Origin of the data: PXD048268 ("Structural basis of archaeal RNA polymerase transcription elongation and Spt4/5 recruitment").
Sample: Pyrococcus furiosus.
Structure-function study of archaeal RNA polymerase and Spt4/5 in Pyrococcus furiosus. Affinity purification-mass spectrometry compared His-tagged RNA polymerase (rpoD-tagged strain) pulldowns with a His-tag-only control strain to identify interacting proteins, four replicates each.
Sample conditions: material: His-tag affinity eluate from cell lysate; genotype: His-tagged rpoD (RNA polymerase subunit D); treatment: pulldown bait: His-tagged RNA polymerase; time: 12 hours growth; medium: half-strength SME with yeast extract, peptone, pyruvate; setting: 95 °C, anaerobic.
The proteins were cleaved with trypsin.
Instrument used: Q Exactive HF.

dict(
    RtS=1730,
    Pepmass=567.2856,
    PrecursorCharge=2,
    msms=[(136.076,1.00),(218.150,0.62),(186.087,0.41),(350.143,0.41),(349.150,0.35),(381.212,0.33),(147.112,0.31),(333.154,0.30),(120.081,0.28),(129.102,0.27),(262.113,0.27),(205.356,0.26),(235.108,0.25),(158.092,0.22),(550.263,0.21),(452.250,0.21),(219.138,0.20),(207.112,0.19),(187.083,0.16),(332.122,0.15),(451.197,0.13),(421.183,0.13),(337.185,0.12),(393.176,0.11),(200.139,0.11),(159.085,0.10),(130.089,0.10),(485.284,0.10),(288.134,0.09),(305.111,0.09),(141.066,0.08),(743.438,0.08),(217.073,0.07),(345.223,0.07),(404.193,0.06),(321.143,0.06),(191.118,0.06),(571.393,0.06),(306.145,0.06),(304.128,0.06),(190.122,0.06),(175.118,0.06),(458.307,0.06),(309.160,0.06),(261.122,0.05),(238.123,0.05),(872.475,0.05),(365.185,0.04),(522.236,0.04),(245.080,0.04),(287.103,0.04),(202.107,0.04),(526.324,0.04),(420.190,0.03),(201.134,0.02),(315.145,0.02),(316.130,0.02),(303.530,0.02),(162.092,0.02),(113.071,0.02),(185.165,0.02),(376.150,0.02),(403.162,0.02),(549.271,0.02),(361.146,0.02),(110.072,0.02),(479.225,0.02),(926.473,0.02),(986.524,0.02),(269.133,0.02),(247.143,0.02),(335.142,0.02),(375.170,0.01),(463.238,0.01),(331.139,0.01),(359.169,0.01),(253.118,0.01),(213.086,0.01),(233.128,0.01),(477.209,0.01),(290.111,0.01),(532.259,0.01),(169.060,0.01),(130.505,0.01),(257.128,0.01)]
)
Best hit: M(+15.99)NEGDIIGIR - 90%
PTMs: oxidation on M1; Molecular formula: C46H80N14O17S; Bond coverage: 7 of 9; From protein: Sulfhydrogenase 2 subunit gamma (shyC, E7FHW8); Species: Pyrococcus furiosus; Neutral mass: 1132.557 Da; Order not shown by the fragments: G4-D5, G8-I9
Peak annotations: y1-NH3 = 158.09, y7 = 743.44, y3 = 345.22, y5 = 571.39, y1 = 175.12, y4 = 458.31, y8 = 872.48, y9 = 986.52